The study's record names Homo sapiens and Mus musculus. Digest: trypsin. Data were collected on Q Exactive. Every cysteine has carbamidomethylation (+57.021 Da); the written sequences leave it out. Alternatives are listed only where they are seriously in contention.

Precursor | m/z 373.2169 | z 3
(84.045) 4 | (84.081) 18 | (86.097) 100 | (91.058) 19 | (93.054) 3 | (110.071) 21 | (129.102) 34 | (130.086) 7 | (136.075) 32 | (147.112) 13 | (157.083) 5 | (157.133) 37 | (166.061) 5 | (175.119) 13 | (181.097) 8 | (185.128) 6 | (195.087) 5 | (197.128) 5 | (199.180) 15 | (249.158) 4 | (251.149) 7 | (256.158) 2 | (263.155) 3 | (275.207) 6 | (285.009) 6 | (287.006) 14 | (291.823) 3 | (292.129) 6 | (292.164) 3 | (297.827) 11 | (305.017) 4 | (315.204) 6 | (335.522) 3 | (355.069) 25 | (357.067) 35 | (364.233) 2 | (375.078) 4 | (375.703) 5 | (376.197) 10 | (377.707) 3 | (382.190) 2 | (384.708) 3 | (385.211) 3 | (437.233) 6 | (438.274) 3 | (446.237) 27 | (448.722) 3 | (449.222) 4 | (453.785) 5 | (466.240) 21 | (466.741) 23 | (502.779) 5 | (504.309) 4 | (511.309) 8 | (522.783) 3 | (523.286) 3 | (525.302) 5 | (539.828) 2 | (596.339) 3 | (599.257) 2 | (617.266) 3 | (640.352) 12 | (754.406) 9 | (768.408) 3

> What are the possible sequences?
IIHGTASYKK 99%

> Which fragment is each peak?
147.112 [y1 +K] | 275.207 [y2 +K] | 438.274 [y3 +Y] | 525.302 [y4 +S] | 263.155 [y4^2+] | 596.339 [y5 +A] | 754.406 [y7 +GT] | 377.707 [y7^2+] | 446.237 [y8^2+ +H] | 297.827 [y8^3+] | 502.779 [y9^2+ +I] | 335.522 [y9^3+] | 364.233 [b3 +IIH] | 129.102 [y1-H2O] | 130.086 [y1-NH3] | 437.233 [y8-H2O^2+] | 199.180 [a2] | 84.081 [imm K-NH3] | 86.097 [imm L/I] | 110.071 [imm H] | 136.075 [imm Y]